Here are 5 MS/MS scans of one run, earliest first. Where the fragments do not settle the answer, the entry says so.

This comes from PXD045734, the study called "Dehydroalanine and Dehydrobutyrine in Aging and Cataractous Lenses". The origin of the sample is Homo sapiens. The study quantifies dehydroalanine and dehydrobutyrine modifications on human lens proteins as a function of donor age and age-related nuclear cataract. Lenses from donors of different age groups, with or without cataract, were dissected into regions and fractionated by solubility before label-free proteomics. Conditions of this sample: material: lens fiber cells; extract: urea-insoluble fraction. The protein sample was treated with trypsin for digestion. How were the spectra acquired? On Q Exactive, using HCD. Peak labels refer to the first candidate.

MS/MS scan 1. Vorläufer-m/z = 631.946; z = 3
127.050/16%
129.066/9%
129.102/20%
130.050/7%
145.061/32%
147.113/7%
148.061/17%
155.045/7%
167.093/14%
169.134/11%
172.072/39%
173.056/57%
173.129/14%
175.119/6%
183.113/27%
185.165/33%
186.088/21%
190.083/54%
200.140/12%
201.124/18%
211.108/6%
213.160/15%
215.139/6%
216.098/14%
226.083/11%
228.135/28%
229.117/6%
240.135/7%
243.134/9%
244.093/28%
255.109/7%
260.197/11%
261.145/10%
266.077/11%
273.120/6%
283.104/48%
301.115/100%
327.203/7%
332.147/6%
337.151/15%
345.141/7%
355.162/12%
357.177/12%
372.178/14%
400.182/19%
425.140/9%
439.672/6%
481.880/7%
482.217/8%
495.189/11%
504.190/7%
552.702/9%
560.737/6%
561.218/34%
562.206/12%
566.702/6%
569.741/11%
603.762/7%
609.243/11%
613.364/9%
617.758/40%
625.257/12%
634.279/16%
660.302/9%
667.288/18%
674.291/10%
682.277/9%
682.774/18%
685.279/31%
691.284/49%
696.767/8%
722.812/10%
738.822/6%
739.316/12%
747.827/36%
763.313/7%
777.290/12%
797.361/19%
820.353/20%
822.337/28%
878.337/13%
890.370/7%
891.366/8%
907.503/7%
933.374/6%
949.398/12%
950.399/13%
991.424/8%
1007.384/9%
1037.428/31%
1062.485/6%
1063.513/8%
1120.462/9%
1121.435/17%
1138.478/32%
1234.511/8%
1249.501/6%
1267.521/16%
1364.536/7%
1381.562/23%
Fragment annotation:
y1: 148.06
y2: 261.15
y5: 685.28
y6: 822.34
y7: 950.40
y8: 1037.43
y9: 1138.48
y9++: 569.74
y10: 1267.52
y11: 1381.56
y11++: 691.28
y12++: 747.83
y13++: 797.36
b2: 173.06
b3: 301.12
b4: 400.18
y1-H2O: 130.05
y2-H2O: 243.13
y7-NH3: 933.37
y9-H2O: 1120.46
y9-H2O++: 560.74
y10-H2O: 1249.50
y10-H2O++: 625.26
y11-NH3: 1364.54
y11-H2O++: 682.28
y11-NH3++: 682.77
y12-H2O++: 738.82
b2-H2O: 155.05
b3-H2O: 283.10
a2: 145.06
a3: 273.12
internal-VI-CO: 185.17
internal-GQ: 186.09
internal-QV-CO: 200.14
internal-DL-CO: 201.12
internal-VI: 213.16
internal-SQ: 216.10
internal-NE-H2O: 226.08
internal-QV: 228.14
internal-DL: 229.12
internal-NE: 244.09
internal-VIN: 327.20
internal-HH(+57.02): 332.15
internal-NET: 345.14
internal-INE: 357.18
internal-H(+57.02)DD: 425.14
Candidate peptides:
1. DGQVINETSQHH(+57.02)DDLE (tentative, 55%)
2. DGQVINETSQHHD(+57.02)DLE (doubtful, 10%)
3. DGQVINETSQHHDD(+57.02)LE (doubtful, 10%)

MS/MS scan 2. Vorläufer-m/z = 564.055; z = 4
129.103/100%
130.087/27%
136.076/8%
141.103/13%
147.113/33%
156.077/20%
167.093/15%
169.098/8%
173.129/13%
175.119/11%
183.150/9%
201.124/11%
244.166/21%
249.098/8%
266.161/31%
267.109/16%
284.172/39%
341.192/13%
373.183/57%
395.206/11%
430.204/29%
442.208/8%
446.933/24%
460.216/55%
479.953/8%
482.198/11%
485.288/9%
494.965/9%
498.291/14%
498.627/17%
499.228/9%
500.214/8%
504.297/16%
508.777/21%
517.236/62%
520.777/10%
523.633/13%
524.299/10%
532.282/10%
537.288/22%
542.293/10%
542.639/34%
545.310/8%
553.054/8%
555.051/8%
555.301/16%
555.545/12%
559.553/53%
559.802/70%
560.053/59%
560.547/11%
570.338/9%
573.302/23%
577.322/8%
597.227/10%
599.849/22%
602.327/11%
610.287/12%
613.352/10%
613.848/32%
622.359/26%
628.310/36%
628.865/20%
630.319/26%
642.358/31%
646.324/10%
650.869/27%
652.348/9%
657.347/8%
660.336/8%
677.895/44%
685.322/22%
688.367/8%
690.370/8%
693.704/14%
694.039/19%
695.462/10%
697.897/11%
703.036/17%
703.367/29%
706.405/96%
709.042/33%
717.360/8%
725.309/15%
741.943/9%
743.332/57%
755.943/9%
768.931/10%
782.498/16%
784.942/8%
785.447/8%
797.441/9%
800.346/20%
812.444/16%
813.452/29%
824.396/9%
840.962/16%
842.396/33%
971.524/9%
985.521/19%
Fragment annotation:
y1: 147.11
y2: 284.17
y5: 628.31
y6: 743.33
y7: 842.40
y9++: 542.29
y13++: 768.93
y14++: 812.44
b3: 430.20
b4: 517.24
b5: 630.32
b6: 717.36
b9++: 537.29
b11++: 642.36
b12++: 706.41
b13++: 755.94
b13+++: 504.30
b14++: 813.45
b14+++: 542.64
b17++: 985.52
b17+++: 657.35
b18+++: 703.04
y1-H2O: 129.10
y1-NH3: 130.09
y2-H2O: 266.16
y3-H2O: 395.21
y5-H2O: 610.29
y7-H2O: 824.40
b4-H2O: 499.23
b4-NH3: 500.21
b12-NH3++: 697.90
a5: 602.33
prec-H2O++++: 559.55
prec-NH3++++: 559.80
internal-SL-CO: 173.13
internal-SL: 201.12
internal-EH-H2O: 249.10
internal-EH: 267.11
internal-SQEH: 482.20
prec-NH3++++ iso1: 560.05
b18+++ iso1: 703.37
Candidate peptides:
1. (+57.02)-RTDSLSSLRPIKVDSQEHK (leaning, 65%)
2. RTD(+57.02)SLSSLRPIKVDSQEHK (doubtful, 5%)

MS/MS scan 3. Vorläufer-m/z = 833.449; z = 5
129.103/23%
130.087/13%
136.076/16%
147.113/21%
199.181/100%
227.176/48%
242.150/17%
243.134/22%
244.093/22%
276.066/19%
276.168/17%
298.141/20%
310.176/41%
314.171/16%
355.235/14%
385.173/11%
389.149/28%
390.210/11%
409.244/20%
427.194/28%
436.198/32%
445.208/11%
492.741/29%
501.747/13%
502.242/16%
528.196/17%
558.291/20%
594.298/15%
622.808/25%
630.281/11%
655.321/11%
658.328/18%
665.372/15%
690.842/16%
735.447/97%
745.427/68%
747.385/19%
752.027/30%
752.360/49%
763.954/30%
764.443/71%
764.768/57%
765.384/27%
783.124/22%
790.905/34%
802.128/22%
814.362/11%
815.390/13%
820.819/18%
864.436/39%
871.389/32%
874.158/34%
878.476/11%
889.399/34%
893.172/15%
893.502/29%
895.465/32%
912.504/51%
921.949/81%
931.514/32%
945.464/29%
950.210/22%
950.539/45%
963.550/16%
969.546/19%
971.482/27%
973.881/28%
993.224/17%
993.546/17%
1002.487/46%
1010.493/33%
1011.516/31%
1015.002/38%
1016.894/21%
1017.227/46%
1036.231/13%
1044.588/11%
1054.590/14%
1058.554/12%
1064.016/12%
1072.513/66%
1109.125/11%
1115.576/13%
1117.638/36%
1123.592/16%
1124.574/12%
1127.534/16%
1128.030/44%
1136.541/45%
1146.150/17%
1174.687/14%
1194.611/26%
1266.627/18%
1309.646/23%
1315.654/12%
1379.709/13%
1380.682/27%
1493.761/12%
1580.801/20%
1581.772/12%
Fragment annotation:
y1: 147.11
y2: 310.18
y3: 409.24
y12++: 735.45
y19++: 1117.64
y19+++: 745.43
y20+++: 783.12
y21+++: 820.82
y22+++: 874.16
y23+++: 912.50
y24+++: 950.21
y25+++: 973.88
y26+++: 1016.89
y27+++: 1054.59
b6: 630.28
b9: 889.40
b9++: 445.21
b10: 1002.49
b10++: 501.75
b11: 1115.58
b11++: 558.29
b12++: 622.81
b13: 1315.65
b13++: 658.33
b28+++: 1011.52
y1-H2O: 129.10
y1-NH3: 130.09
y19-NH3++: 1109.13
b9-H2O: 871.39
b9-H2O++: 436.20
b10-H2O++: 492.74
internal-LEA: 314.17
internal-LDC(+57.02): 389.15
imm Y: 136.08
y24+++ iso1: 950.54
y26+++ iso1: 1017.23
Candidate peptides:
1. KD(+57.02)GNASGTTLLEALDC(+57.02)ILPPTRPTDKPLRLPLQDVYK (doubtful, 20%)
2. K(+57.02)DGNASGTTLLEALDC(+57.02)ILPPTRPTDKPLRLPLQDVYK (doubtful, 15%)

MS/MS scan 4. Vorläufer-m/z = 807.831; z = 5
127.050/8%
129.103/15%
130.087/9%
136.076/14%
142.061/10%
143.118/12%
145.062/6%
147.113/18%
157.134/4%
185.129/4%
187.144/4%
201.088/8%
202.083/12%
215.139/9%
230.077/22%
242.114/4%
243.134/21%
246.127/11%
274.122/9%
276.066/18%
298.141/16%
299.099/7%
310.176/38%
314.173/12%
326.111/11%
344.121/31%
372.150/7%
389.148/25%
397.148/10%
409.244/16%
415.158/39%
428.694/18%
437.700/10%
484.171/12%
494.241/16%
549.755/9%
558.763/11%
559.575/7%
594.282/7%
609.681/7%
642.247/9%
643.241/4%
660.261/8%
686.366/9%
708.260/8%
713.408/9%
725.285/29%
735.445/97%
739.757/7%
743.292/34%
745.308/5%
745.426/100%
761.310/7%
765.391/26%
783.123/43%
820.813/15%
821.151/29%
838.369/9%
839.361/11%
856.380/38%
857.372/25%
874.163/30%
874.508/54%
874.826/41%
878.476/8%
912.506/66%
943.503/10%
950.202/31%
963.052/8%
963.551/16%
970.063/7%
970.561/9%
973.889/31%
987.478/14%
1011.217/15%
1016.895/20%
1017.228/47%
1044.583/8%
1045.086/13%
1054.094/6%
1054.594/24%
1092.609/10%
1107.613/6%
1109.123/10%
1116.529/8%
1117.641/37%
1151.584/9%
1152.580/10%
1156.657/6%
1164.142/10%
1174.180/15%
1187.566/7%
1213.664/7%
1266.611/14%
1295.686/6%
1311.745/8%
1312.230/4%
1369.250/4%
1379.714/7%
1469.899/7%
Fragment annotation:
y1: 147.11
y2: 310.18
y3: 409.24
y12: 1469.90
y12++: 735.45
y16++: 970.06
y19++: 1117.64
y19+++: 745.43
y20++: 1174.18
y20+++: 783.12
y21+++: 820.81
y22+++: 874.16
y23+++: 912.51
y24+++: 950.20
y25+++: 973.89
y26+++: 1016.90
y27+++: 1054.59
b2: 230.08
b3: 344.12
b4: 415.16
b7: 660.26
b8: 761.31
b10: 987.48
b11: 1116.53
b12: 1187.57
y1-H2O: 129.10
y1-NH3: 130.09
y19-NH3++: 1109.12
b3-H2O: 326.11
b4-H2O: 397.15
b7-H2O: 642.25
b7-NH3: 643.24
b8-H2O: 743.29
b9-H2O: 856.38
b9-NH3: 857.37
a1: 145.06
a2: 202.08
internal-AL-CO: 157.13
internal-AL: 185.13
internal-TL-CO: 187.14
internal-EA: 201.09
internal-TL: 215.14
internal-LE: 243.13
internal-C(+57.02)I-CO: 246.13
internal-C(+57.02)I: 274.12
internal-DC(+57.02): 276.07
internal-LEA: 314.17
internal-LDC(+57.02): 389.15
imm Y: 136.08
y21+++ iso1: 821.15
y16++ iso1: 970.56
y26+++ iso1: 1017.23
Candidate peptides:
1. (+57.02)-DGNASGTTLLEALDC(+57.02)ILPPTRPTDKPLRLPLQDVYK (tentative, 45%)
2. D(+57.02)GNASGTTLLEALDC(+57.02)ILPPTRPTDKPLRLPLQDVYK (doubtful, 20%)

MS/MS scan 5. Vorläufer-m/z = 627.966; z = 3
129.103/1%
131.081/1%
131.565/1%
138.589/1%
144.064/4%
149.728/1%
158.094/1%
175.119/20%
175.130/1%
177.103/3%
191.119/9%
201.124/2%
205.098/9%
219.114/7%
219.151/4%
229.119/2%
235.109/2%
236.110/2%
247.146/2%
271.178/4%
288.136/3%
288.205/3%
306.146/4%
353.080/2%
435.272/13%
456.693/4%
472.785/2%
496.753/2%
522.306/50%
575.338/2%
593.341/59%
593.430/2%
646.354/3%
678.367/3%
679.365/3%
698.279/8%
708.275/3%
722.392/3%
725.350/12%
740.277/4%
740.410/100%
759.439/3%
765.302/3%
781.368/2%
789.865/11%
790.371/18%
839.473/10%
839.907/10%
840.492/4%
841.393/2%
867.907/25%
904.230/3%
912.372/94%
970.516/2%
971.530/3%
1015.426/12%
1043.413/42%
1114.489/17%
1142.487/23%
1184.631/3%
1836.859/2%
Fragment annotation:
y1: 175.12
y2: 288.21
y3: 435.27
y4: 522.31
y5: 593.34
y6: 740.41
y7: 839.47
y8: 970.52
y10: 1184.63
y12++: 725.35
y13++: 789.87
y15++: 867.91
b2: 205.10
b6: 698.28
b8: 912.37
b9: 1043.41
b10: 1142.49
y1-NH3: 158.09
y2-NH3: 271.18
y5-H2O: 575.34
y6-H2O: 722.39
a2: 177.10
a10: 1114.49
internal-FA-CO: 191.12
internal-VE-CO: 201.12
internal-FA: 219.11
internal-VF-CO: 219.15
internal-VE: 229.12
internal-SF: 235.11
internal-VF: 247.15
internal-FAS-H2O: 288.14
internal-FAS: 306.15
y13++ iso1: 790.37
Candidate peptides:
1. FGVEQDVDMVFASFIR with a sodium ion in place of a proton (+21.982 Da) (unlocalised) (fairly confident, 90%)